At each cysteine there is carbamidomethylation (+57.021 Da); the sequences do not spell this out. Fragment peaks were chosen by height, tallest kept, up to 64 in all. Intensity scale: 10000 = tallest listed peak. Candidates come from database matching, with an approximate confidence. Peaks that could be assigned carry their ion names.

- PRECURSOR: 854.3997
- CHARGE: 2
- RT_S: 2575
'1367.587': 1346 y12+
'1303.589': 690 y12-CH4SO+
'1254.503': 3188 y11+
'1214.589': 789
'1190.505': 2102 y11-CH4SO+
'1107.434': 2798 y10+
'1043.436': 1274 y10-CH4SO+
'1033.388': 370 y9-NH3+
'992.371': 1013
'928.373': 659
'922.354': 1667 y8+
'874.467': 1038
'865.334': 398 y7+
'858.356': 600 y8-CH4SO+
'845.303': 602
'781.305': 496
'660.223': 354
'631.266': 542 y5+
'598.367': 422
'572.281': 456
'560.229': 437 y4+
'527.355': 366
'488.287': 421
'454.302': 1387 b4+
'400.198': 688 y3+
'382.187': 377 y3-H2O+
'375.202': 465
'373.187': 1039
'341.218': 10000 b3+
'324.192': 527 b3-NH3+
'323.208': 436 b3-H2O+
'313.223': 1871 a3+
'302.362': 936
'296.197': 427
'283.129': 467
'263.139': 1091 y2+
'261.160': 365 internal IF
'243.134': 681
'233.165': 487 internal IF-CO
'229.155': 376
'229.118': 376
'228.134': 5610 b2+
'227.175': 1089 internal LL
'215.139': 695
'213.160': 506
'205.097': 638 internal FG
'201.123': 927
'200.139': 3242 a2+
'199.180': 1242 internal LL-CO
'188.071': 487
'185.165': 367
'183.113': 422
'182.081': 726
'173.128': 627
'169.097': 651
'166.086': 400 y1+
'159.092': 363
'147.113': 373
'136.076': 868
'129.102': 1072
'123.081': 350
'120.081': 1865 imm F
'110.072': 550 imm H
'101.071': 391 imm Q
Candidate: NLLIFGQGSM[Oxidation]ACHPF (prob. 0.99)
Modified residues: oxidation on M10
Molecular formula: C76H114N20O21S2
Theoretical neutral mass: 1706.7909 Da
Precursor mass error: -3.5 ppm
Matched intensity: 71%
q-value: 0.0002
Peptide ends: one end was not made by the enzyme

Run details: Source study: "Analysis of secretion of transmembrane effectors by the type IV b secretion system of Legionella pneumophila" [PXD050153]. Origin (species): Legionella pneumophila. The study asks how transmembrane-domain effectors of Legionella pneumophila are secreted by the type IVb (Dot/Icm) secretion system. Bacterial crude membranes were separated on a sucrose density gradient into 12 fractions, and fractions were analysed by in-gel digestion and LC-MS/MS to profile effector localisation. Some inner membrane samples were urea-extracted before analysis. Digestion enzyme: trypsin. Which instrument and fragmentation? Q Exactive and HCD.